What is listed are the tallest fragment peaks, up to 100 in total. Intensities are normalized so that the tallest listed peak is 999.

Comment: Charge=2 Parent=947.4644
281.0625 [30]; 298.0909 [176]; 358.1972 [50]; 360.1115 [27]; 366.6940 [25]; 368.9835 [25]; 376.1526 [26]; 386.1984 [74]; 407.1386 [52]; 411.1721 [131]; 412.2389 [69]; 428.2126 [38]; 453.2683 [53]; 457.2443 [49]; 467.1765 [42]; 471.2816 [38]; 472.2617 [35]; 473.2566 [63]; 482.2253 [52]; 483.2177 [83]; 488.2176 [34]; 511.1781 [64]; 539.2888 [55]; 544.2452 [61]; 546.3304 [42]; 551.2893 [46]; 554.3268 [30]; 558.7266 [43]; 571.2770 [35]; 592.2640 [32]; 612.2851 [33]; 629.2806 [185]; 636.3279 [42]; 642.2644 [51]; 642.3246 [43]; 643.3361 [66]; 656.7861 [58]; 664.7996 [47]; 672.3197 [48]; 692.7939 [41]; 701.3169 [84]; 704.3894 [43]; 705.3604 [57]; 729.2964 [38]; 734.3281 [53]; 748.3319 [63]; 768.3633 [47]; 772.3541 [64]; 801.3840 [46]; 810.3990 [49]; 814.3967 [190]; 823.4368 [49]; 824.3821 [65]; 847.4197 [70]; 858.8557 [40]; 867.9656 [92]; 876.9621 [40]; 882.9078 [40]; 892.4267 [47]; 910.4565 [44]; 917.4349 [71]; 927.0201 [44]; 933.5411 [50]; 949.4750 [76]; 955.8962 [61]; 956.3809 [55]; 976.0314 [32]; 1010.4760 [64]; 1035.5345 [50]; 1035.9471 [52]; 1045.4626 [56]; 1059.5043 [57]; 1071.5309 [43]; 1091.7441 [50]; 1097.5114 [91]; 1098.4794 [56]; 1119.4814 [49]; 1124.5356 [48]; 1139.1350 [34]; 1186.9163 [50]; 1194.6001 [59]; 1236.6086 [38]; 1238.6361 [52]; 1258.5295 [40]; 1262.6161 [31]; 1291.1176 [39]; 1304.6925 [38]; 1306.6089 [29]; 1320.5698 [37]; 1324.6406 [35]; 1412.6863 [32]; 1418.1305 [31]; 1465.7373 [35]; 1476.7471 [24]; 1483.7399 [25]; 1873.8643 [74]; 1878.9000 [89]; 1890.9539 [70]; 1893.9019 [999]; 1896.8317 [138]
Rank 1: C[+57.0215]HIAFAALEAVC[+57.0215]FQTR, probability 0.90
Modified residues: carbamidomethylation on C1 and carbamidomethylation on C12
Molecular formula: C83H128N24O23S2
Theoretical neutral mass: 1892.9026 Da
Matched intensity: 9%
Bonds covered: 7 of 15
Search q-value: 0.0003
Neutral mass: 1892.914 Da
Order taken from the database: C1-I3, A7-L8, E9-A10, V11-C12, F13-R16
Ions assigned:
y4: 551.2893
y6: 810.3990
y8: 1010.4760
y10: 1194.6001
y12: 1412.6863
y13: 1483.7399
b4: 482.2253
b5: 629.2806
b12++: 672.3197
y13-H2O: 1465.7373

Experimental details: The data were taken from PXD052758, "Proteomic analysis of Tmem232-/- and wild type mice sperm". The sample was obtained from Mus musculus. Sample conditions: material: sperm from caudal epididymis; time: 8 weeks old; multiplexed genotypes: Tmem232 knockout and wild type. Cleaved with trypsin. The data come from timsTOF Pro. The software merged each recognised isotope cluster into one peak at charge 1.